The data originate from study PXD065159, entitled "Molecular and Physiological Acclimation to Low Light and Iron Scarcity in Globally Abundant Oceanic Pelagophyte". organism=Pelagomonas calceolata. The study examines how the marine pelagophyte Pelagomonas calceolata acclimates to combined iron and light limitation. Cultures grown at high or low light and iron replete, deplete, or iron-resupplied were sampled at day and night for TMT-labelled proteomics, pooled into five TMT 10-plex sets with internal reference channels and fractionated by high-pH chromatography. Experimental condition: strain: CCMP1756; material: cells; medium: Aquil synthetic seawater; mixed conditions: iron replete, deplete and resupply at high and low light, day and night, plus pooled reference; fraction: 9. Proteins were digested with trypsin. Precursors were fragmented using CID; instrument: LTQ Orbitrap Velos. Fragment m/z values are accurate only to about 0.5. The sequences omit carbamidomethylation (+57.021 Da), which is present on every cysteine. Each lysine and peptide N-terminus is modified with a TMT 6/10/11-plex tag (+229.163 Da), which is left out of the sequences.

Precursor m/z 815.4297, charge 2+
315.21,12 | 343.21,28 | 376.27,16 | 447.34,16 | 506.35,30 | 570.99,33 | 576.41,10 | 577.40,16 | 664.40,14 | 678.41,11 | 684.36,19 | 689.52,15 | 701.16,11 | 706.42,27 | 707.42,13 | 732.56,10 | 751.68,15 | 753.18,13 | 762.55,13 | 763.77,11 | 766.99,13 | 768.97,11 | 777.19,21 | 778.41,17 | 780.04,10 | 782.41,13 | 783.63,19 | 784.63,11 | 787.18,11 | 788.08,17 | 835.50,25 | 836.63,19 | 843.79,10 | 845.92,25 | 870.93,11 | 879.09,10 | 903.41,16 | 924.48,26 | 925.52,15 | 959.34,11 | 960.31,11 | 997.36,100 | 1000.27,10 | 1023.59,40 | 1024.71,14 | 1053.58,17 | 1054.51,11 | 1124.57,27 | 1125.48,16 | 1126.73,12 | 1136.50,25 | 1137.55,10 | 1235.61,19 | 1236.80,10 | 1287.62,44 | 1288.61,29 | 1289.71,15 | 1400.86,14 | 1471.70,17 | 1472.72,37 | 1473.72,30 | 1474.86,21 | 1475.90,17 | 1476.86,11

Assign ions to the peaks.
315.21 (a1+), 343.21 (b1+), 506.35 (b2+), 577.40 (b3+), 664.40 (y6+), 678.41 (a4+), 706.42 (b4+), 707.42 (b4+ isotope), 835.50 (b5+), 924.48 (y8+), 925.52 (y8+ isotope), 1023.59 (b7+), 1024.71 (b7+ isotope), 1053.58 (y9+), 1054.51 (y9+ isotope), 1124.57 (y10+), 1125.48 (y10+ isotope), 1136.50 (b8+), 1137.55 (b8+ isotope), 1235.61 (b9+), 1236.80 (b9+ isotope), 1287.62 (y11+), 1288.61 (y11+ isotope)

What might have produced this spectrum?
{"LYAEEMGIVYGR": "very high, 99%"}

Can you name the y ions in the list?
y6, y8, y9, y10 and y11.